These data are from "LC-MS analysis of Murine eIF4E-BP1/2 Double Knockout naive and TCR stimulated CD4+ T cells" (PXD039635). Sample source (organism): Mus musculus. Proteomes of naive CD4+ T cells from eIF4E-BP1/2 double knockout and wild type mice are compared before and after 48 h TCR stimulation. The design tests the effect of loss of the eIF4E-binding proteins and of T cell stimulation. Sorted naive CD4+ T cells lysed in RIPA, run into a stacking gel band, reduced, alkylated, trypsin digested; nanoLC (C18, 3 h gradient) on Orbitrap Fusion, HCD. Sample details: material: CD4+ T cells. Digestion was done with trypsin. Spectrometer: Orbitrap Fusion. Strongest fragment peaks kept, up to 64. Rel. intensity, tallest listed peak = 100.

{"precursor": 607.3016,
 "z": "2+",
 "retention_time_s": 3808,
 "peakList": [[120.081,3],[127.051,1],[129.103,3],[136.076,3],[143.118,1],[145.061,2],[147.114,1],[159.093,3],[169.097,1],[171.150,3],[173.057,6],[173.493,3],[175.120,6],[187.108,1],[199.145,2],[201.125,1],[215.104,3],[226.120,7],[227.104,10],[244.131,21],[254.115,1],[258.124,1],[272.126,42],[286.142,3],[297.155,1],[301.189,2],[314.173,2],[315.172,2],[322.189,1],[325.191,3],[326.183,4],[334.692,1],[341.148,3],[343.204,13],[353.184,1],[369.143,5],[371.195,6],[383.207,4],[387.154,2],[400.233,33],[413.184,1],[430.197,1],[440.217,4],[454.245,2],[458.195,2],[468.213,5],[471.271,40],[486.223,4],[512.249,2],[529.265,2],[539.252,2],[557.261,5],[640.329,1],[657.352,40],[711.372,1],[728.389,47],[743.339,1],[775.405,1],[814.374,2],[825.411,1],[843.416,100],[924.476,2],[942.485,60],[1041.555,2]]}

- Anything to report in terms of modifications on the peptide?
  Yes, report deamidation on N1.

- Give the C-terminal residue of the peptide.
  The residue is arginine (R).

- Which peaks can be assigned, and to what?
  175.120 y1
400.233 y4
471.271 y5
657.352 y6
728.389 y7
843.416 y8
942.485 y9
1041.555 y10
173.057 b2
272.126 b3
371.195 b4
486.223 b5
557.261 b6
743.339 b7
814.374 b8
326.183 y3-NH3
383.207 y4-NH3
454.245 y5-NH3
640.329 y6-NH3
825.411 y8-H2O
924.476 y9-H2O
254.115 b3-H2O
353.184 b4-H2O
468.213 b5-H2O
539.252 b6-H2O
145.061 a2
244.131 a3
529.265 a6
169.097 int PA
171.150 int VV-CO
187.108 int VD-CO
199.145 int VV
215.104 int VD
226.120 int AGP
258.124 int AW
286.142 int VDA
314.173 int VVD
159.093 immonium W

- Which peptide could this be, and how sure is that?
    N[Deamidated]GVVDAWAGPAR - 99%

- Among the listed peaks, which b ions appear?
  b2, b3, b4, b5, b6, b7 and b8.